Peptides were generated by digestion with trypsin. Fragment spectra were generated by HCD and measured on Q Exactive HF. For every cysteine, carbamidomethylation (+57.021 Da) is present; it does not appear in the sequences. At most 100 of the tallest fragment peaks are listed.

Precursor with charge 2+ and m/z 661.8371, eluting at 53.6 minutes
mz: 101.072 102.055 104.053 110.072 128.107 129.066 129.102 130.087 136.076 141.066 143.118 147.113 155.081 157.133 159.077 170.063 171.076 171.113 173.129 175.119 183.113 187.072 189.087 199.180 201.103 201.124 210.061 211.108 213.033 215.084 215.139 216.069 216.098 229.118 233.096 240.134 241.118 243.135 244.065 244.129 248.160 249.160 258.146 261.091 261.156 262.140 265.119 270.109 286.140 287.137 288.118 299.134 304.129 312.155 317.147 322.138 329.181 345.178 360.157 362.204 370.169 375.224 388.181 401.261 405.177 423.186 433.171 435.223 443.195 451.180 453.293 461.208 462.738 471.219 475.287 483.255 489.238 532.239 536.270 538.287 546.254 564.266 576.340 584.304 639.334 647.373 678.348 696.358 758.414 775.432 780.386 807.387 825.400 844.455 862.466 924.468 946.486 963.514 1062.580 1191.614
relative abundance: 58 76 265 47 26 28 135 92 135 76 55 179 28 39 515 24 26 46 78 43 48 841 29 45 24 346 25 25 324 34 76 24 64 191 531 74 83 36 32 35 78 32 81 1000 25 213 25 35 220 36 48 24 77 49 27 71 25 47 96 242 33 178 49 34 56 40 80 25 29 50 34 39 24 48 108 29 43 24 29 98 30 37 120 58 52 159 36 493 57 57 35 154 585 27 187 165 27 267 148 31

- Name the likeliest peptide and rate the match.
  MEVTSQATINTK
Confidence: 0.99

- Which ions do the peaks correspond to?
  y1 147.113; y2 248.160; y3 362.204; y4 475.287; y5 576.340; y6 647.373; y7 775.432; y8 862.466; y9 963.514; y10 1062.580; y11 1191.614; b2 261.091; b3 360.157; b4 461.208; y1-H2O 129.102; y1-NH3 130.087; y3-NH3 345.178; y7-NH3 758.414; y8-H2O 844.455; y9-NH3 946.486; b4-H2O 443.195; a2 233.096; int(SQA) 287.137; int(TSQ-H2O) 299.134; int(TSQ) 317.147; int(TIN) 329.181; int(TSQA) 388.181; immonium Q 101.072; immonium E 102.055; immonium M 104.053

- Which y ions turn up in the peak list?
  y1, y2, y3, y4, y5, y6, y7, y8, y9, y10 and y11.